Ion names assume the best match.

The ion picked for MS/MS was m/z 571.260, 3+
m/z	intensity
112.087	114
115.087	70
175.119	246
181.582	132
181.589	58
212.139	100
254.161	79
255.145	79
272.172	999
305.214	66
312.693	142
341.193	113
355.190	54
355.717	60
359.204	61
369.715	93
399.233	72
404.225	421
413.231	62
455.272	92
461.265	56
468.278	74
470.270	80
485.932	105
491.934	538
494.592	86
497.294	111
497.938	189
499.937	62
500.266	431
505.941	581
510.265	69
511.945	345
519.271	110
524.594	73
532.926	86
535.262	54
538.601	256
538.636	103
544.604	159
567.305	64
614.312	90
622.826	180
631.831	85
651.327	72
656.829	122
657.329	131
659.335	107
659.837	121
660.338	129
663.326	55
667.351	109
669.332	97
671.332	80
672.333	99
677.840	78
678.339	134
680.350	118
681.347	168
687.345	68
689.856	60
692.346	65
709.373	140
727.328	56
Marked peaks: y1 175.119 | y2 272.172 | b1 468.278 | b2^2 312.693 | b3^2 369.715 | y2-H2O 254.161 | y2-NH3 255.145 | y3-H3PO4 341.193 | y4-H3PO4 497.294 | y6-H3PO4 709.373 | y6-H3PO4^2 355.190 | b4-H3PO4^2 404.225 | b6-H3PO4^2 510.265 | parent-H3PO4^3 538.601 | R-NH3 immonium 112.087 | intact tag 305.214
Best match: [+304.2071]-YRNS[+79.9663]PDRS[+79.9663]PR
Probability: 0.99
Formula: C59[13C]7H109N21[15N]2O26P2
Bonds covered: 5 of 9
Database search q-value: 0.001
Observed mass: 1710.758 Da
Order not fixed by the main ion series: S4-S8

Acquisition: Sample species: Plasmodium falciparum 3D7. Protein cleavage by trypsin. Spectra from Orbitrap Eclipse, fragmentation method HCD.